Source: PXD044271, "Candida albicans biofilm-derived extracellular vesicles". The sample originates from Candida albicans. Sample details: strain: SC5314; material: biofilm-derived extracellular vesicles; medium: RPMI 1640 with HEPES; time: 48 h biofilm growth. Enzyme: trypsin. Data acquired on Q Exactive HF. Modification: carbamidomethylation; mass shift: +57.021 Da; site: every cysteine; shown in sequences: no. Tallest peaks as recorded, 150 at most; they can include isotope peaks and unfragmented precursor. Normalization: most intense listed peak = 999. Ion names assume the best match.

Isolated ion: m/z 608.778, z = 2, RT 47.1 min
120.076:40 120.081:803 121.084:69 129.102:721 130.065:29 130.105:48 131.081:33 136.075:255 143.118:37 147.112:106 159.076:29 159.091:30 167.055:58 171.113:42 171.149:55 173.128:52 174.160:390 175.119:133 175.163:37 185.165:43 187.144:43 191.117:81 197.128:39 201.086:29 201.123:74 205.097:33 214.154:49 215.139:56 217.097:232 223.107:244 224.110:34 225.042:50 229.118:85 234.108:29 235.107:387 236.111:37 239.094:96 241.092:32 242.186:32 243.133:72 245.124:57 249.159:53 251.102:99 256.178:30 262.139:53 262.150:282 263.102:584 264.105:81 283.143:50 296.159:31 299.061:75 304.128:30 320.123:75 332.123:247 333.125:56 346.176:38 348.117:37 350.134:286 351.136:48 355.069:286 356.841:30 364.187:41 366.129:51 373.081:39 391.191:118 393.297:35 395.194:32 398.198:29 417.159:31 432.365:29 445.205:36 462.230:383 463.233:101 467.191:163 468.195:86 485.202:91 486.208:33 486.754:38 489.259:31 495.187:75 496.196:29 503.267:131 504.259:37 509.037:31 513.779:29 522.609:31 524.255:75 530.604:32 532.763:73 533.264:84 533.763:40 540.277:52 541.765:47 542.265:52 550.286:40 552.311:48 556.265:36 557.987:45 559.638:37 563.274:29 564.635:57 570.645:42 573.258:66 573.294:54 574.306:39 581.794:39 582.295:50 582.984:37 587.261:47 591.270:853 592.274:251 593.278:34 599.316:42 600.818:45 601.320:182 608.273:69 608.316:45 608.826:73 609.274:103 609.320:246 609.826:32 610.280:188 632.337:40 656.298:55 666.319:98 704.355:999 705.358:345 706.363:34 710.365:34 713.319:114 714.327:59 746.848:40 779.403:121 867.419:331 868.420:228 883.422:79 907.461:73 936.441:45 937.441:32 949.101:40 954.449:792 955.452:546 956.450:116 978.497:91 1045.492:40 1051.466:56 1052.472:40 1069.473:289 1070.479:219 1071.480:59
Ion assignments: imm(F) at 120.081, imm(F) iso1 at 121.084, imm(Y) at 136.075, y1 at 175.119, int EA at 201.086, int LE-CO at 215.139, int SY-CO at 223.107, int SY-CO iso1 at 224.110, a2 at 235.107, a2 iso1 at 236.111, int LE at 243.133, y2-NH3 at 245.124, int SY at 251.102, y2 at 262.150, b2 at 263.102, b2 iso1 at 264.105, b3-H2O at 332.123, b3-H2O iso1 at 333.125, int SYL-H2O at 346.176, int DSY-H2O at 348.117, b3 at 350.134, b3 iso1 at 351.136, int SYL at 364.187, int DSY at 366.129, y3 at 391.191, int EAES at 417.159, y4-NH3 at 445.205, y4 at 462.230, y4 iso1 at 463.233, b4-H2O at 495.187, y5-H2O at 573.258, y5 at 591.270, y5 iso1 at 592.274, y5 iso2 at 593.278, y6 at 704.355, y6 iso1 at 705.358, y6 iso2 at 706.363, y7 at 867.419, y7 iso1 at 868.420, y8-H2O at 936.441, y8-H2O iso1 at 937.441, y8 at 954.449, y8 iso1 at 955.452, y8 iso2 at 956.450, y9-H2O at 1051.466, y9-H2O iso1 at 1052.472, y9 at 1069.473, y9 iso1 at 1070.479, y9 iso2 at 1071.480
Candidates: {"FDSYLEAESR": "99%"}
Molecular formula: C53H77N13O20
Monoisotopic mass: 1215.5408 Da
Matched intensity: 58%
Cleavages seen: 9 of 9
Order taken from the database: none